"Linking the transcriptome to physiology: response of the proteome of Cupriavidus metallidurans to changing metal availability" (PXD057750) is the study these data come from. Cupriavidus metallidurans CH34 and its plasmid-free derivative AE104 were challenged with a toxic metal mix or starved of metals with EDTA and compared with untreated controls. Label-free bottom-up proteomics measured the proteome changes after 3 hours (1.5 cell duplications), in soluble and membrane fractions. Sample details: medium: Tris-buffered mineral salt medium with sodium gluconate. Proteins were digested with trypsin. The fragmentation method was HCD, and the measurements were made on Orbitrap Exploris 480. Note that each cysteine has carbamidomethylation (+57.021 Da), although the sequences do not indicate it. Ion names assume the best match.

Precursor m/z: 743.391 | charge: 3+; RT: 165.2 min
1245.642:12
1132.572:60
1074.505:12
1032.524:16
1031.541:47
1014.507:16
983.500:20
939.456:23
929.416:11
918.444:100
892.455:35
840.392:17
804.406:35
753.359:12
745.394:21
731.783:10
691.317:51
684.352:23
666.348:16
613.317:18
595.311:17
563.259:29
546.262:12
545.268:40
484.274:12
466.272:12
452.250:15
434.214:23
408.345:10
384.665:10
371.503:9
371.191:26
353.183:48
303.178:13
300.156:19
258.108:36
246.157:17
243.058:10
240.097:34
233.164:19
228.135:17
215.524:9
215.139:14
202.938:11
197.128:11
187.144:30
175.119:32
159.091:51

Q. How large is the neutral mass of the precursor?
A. 2227.151 Da, from (m/z − 1.00728) × 3.

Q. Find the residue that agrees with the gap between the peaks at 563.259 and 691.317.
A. Gap 128.058: glutamine (Q), residue mass 128.059.

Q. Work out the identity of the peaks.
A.
mz,ion
175.119,y1
187.144,LT-28 internal
197.128,LT-18 internal
215.139,LT internal
228.135,IN internal
240.097,b2-18
258.108,b2
300.156,ALD internal
303.178,y2
353.183,b3-18
371.191,b3
434.214,y3
466.272,b4-18
484.274,b4
563.259,y4
595.311,b5-18
613.317,b5
666.348,b6-18
684.352,b6
691.317,y5
804.406,y6
918.444,y7
983.500,b9
1014.507,y8-17
1031.541,y8
1132.572,y9
1245.642,y10

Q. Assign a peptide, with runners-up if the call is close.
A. EQLLEALDALTINIQEMQR, probability 99%

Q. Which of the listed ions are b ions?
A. b2, b3, b4, b5, b6 and b9.

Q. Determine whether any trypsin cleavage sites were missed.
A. No missed cleavages.

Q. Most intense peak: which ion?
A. m/z 918.444 is labelled y7, which refers to the last 7 residues (NIQEMQR), charge 1+.